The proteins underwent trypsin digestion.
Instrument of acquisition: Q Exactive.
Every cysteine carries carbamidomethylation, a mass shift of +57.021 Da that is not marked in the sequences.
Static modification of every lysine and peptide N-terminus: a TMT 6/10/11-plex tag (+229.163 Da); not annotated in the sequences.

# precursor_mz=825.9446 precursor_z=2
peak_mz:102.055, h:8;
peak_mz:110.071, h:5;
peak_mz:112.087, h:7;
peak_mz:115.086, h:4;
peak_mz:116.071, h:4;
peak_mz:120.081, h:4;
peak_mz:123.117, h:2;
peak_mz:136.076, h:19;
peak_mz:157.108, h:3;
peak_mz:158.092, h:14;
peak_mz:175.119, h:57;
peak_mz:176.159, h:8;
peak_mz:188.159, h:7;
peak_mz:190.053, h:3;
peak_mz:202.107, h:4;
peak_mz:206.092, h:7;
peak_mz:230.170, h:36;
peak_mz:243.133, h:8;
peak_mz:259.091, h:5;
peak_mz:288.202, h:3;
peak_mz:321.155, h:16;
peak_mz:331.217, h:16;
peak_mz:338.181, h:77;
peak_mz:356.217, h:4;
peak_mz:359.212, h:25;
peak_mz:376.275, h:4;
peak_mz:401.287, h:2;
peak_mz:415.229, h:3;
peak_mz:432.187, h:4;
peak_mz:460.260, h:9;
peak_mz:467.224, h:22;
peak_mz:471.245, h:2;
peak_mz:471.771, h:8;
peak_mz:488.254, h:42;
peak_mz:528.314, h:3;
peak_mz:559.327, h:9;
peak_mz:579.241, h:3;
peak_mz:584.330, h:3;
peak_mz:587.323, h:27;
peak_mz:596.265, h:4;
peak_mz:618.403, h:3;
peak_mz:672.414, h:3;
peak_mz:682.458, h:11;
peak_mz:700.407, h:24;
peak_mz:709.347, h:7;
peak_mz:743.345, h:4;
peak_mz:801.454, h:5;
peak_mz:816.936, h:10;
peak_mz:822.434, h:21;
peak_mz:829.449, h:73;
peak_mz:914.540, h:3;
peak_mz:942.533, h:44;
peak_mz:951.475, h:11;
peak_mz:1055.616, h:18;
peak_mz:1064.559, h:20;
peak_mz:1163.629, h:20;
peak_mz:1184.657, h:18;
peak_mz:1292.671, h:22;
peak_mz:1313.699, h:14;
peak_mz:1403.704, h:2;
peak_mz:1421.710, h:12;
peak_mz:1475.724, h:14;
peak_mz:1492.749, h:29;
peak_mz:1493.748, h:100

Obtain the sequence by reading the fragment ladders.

With m/z 825.9446 and charge 2+, the precursor has a neutral mass of 1649.875 Da.

y series, C-terminal residue first, counted from water plus a proton (19.018):
y1 175.119: +156.101 = R
y2 338.181: +163.062 = Y
y3 467.224: +129.043 = E
y4 596.265: +129.041 = E
y5 709.347: +113.082 = L/I
y6 822.434: +113.087 = L/I
y7 951.475: +129.041 = E
y8 1064.559: +113.084 = L/I
y9 1163.629: +99.070 = V
y10 1292.671: +129.042 = E
MH+ - last y ion: 358.21 = E with the terminal +229.16

Beginning at a proton (1.007), read the b ions from the N-terminus:
b1 359.212: +358.205 = E with the terminal +229.16
b2 488.254: +129.042 = E
b3 587.323: +99.069 = V
b4 700.407: +113.084 = L/I
b5 829.449: +129.042 = E
b6 942.533: +113.084 = L/I
b7 1055.616: +113.083 = L/I
b8 1184.657: +129.041 = E
b9 1313.699: +129.042 = E
What is left from the last b ion to MH+ less water: 319.17 = possibly R + Y

The spectrum matches EEVLEILEEYR, whose calculated mass is 1649.872 Da. Note that the steps do not separate L from I.

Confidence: 99%
Marked peaks:
102.06 → E immonium
112.09 → R-NH3 immonium
136.08 → Y immonium
157.11 → y1-H2O
158.09 → y1-NH3
175.12 → y1
230.17 → cleaved tag
243.13 → int. LE
259.09 → int. EE
321.16 → y2-NH3
331.22 → a1
338.18 → y2
356.22 → int. LEI
359.21 → b1
460.26 → a2
467.22 → y3
471.25 → int. EVLE
488.25 → b2
559.33 → a3
579.24 → y4-NH3
587.32 → b3
596.27 → y4
672.41 → a4
700.41 → b4
709.35 → y5
801.45 → a5
816.94 → p-H2O^2+
822.43 → y6
829.45 → b5
914.54 → a6
942.53 → b6
951.48 → y7
1055.62 → b7
1064.56 → y8
1163.63 → y9
1184.66 → b8
1292.67 → y10
1313.70 → b9